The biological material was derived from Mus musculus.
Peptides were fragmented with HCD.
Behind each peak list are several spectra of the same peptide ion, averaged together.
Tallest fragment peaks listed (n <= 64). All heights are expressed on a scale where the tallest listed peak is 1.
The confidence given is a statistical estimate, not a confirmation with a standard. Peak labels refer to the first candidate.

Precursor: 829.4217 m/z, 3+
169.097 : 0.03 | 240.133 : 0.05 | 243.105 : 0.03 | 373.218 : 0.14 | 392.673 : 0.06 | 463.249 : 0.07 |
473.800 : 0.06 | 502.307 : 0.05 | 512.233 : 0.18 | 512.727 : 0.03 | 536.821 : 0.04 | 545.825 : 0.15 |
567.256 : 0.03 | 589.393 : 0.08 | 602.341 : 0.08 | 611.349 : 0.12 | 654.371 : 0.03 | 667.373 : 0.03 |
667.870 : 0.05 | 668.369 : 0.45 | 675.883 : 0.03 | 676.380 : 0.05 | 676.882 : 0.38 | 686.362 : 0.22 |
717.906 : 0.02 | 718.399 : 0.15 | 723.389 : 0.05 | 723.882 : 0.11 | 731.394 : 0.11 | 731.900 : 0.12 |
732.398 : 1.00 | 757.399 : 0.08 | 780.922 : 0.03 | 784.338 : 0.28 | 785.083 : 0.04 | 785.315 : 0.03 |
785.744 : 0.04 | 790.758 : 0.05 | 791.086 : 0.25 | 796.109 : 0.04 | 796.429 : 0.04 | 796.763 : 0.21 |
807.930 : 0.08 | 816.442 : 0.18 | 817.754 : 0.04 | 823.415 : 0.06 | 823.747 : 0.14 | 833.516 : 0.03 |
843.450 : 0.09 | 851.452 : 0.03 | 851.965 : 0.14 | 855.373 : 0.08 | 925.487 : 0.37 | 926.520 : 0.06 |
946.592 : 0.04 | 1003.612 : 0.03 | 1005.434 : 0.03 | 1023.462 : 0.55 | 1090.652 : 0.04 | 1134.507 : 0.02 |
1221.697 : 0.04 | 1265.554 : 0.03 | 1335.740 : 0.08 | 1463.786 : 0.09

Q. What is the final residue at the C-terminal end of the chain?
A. That is arginine (R).

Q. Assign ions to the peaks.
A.
  169.097 internal PA
  240.133 internal PAA
  243.105 internal NQ
  373.218 y3
  392.673 y6++
  463.249 y9-H3PO4++
  473.800 b6++
  502.307 b7++
  512.233 y9++
  512.727 y9++ 13C
  536.821 b8-H2O++
  545.825 b8++
  567.256 y10-H2O++
  589.393 b3
  602.341 b9-H2O++
  611.349 b9++
  668.369 b10++
  686.362 y6-H3PO4
  723.389 b11-H2O++
  723.882 b11-NH3++
  732.398 b11++
  757.399 y7-H3PO4
  780.922 b12++
  784.338 y6
  796.763 precursor-H3PO4+++
  807.930 b13-NH3++
  816.442 b13++
  823.415 precursor-H2O+++
  823.747 precursor-NH3+++
  833.516 b5
  843.450 b14-NH3++
  851.965 b14++
  855.373 y7
  925.487 y9-H3PO4
  946.592 b6
  1003.612 b7
  1005.434 y9-H2O
  1023.462 y9
  1090.652 b8
  1134.507 y10-NH3
  1221.697 b9
  1265.554 y11
  1335.740 b10
  1463.786 b11

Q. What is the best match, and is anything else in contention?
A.
1. [iTRAQ4plex]-TAK[iTRAQ4plex]PFLGSMNQPAAPFS[Phospho]PTR	99%

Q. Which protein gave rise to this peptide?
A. Synaptopodin-2 (Synpo2, Q91YE8), residues 580 to 599.